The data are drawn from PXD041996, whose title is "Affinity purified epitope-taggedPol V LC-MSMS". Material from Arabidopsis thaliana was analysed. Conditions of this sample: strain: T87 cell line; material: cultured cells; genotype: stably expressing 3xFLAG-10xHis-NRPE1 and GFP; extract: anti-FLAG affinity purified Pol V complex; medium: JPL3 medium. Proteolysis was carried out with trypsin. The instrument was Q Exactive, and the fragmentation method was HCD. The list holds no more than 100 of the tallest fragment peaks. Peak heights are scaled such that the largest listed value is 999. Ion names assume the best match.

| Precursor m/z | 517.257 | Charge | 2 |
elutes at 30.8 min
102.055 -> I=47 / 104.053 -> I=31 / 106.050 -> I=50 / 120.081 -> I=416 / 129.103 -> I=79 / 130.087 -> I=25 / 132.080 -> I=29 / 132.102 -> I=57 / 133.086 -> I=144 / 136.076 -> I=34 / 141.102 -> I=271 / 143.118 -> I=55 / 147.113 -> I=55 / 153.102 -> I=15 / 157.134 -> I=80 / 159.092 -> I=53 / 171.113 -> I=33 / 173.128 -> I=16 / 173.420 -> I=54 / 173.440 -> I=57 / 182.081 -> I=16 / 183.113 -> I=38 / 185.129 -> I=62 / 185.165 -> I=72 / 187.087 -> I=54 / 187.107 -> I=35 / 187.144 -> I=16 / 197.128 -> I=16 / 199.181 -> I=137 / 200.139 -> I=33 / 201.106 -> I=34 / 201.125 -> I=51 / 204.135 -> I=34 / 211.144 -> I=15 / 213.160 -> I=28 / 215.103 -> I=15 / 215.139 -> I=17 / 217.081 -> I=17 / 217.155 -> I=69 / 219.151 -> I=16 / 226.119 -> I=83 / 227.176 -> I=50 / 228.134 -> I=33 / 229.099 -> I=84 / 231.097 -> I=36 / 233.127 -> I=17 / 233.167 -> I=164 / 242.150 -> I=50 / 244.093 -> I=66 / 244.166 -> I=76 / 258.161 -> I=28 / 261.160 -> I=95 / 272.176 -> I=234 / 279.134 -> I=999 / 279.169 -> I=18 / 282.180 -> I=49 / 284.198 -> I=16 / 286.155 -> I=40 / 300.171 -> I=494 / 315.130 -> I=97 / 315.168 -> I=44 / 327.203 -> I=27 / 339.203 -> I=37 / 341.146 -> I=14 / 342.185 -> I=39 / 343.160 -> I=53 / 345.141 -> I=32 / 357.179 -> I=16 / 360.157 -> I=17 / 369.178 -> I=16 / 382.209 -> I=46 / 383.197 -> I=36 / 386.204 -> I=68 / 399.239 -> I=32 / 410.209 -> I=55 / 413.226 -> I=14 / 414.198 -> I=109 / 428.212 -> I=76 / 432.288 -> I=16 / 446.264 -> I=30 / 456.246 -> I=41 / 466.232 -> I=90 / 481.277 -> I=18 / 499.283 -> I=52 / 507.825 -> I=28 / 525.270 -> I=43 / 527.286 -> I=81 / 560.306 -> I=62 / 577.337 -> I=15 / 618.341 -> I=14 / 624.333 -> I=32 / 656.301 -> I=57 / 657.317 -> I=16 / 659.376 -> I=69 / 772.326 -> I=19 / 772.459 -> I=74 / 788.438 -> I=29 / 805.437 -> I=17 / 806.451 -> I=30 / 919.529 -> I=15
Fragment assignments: 104.05 M immonium, 136.08 Y immonium, 157.13 a2, 182.08 y1, 185.13 b2, 242.15 b3, 244.09 int. GAD, 279.13 y2, 315.13 int. AGAD, 343.16 int. GADV, 410.21 b5-H2O, 428.21 b5, 527.29 b6, 624.33 b7
Shortlist:
1) IAGADVPMPY | near certain, 99%
Modified residues: none; Explained intensity: 26%; Bonds covered: 7 of 9; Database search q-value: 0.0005; Precursor neutral mass: 1032.499 Da; Order not fixed by the main ion series: I1-A2, A4-D5